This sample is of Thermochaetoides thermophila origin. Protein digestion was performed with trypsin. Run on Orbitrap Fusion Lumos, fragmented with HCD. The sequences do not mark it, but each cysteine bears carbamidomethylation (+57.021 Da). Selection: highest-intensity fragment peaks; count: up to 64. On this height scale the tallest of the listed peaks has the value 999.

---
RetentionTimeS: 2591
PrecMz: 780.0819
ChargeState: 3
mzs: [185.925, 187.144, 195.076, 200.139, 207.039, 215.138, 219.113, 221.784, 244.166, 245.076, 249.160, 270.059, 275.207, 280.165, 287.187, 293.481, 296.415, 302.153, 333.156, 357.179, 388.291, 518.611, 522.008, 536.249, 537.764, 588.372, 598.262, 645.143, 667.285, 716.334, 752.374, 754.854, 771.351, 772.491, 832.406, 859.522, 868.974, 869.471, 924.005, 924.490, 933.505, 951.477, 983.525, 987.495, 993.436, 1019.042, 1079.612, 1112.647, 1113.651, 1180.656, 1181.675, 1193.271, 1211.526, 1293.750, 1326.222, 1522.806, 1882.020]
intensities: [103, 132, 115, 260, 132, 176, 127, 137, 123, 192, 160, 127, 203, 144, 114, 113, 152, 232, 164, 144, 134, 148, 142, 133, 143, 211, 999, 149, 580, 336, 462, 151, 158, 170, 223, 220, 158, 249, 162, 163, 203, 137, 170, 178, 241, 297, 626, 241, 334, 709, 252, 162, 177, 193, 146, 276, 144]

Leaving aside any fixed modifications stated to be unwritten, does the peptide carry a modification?
Negative.

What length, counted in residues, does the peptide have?
Residues: 22.

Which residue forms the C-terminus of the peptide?
Lysine, i.e. K.

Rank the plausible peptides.
* AVMATQTLNDLTGYSAIEAIKK	very high

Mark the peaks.
y2	275.207
b3	302.153
y3	388.291
y5	588.372
y7	772.491
y8	859.522
y16^2+	868.974
y16^2+ 13C	869.471
y17-18^2+	924.005
y17-17^2+	924.490
y18^2+	983.525
y19^2+	1019.042
y10	1079.612
y11	1180.656
y12	1293.750
y14	1522.806

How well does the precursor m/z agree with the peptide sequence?
Calculated m/z 780.0823 implies an error of -0.5 ppm.